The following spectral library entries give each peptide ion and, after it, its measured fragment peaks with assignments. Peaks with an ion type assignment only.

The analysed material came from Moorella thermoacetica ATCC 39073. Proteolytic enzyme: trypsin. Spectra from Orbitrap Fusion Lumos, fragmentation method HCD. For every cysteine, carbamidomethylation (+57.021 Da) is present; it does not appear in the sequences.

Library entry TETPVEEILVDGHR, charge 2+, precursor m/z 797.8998
110.071 120 imm(H)
169.134 383 int PV-CO
175.119 258 y1
197.129 344 int PV
201.123 113 int VE-CO
203.103 312 a2
229.118 212 int VE
231.097 646 b2
326.172 259 int PVE
358.163 96 int VEE
369.199 733 y3
411.187 94 b4-H2O
429.197 103 b4
455.214 318 int PVEE
484.227 298 y4
568.297 190 int PVEEI
583.296 368 y5
632.340 397 y11^2
673.857 126 y12-H2O^2
682.865 154 y12^2
696.379 635 y6
809.466 408 y7
938.506 462 y8
1067.549 962 y9
1166.626 350 y10
1263.669 999 y11
1364.713 113 y12
Conf.: high

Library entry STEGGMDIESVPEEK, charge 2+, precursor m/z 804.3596
129.102 15 y1-H2O
147.112 23 y1
161.092 64 a2
171.076 136 b2-H2O
187.071 15 int EG
189.087 58 b2
199.107 16 int PE-CO
203.103 17 int TE-CO
227.102 60 int PE
231.097 15 int TE
244.092 20 int EGG
258.145 87 y2-H2O
276.156 139 y2
300.119 64 b3-H2O
304.096 18 int GMD
338.136 12 int PEE-H2O
356.145 121 int PEE
361.116 46 int GGMD
387.189 41 y3-H2O
405.198 28 y3
414.163 23 b5-H2O
432.172 14 b5
484.238 50 y4-H2O
502.251 999 y4
545.202 13 b6-H2O
601.320 69 y5
660.227 18 b7-H2O
678.244 24 b7
688.352 101 y6
791.322 13 b8
817.393 155 y7
930.481 86 y8
1045.504 114 y9
1176.542 49 y10
1233.577 50 y11
1290.589 115 y12
1419.625 31 y13
Conf.: very high

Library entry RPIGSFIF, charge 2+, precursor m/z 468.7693
120.081 311 imm(F)
166.086 448 y1
279.170 42 y2
367.246 14 b3
493.289 59 b5-H2O
511.299 129 b5
630.373 414 a6
640.362 27 b6-H2O
641.346 19 b6-NH3
658.368 999 b6
743.457 580 a7
753.440 11 b7-H2O
771.452 350 b7
Conf.: high

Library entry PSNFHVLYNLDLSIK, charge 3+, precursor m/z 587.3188
110.072 673 imm(H)
120.081 416 imm(F)
129.102 387 y1-H2O
130.087 301 y1-NH3
136.076 586 imm(Y)
147.113 317 y1
157.097 162 a2
173.129 219 int LS-CO
183.114 131 int LS-H2O
185.092 162 b2
200.140 119 int NL-CO
201.124 332 int LS
228.135 178 int NL
229.119 131 int LD
260.197 197 y2
285.133 154 int FH
292.135 952 b5^2
299.136 210 b3
341.670 374 b6^2
347.230 323 y3
399.178 128 int NFH
418.210 175 a4
446.207 270 b4
460.313 441 y4
486.210 159 int SNFH
506.224 149 int YNLD
555.268 349 a5
575.339 188 y5
583.264 999 b5
682.330 408 b6
688.435 198 y6
795.421 178 b7
802.470 260 y7
965.528 376 y8
1072.517 160 b9
1078.623 421 y9
Conf.: very high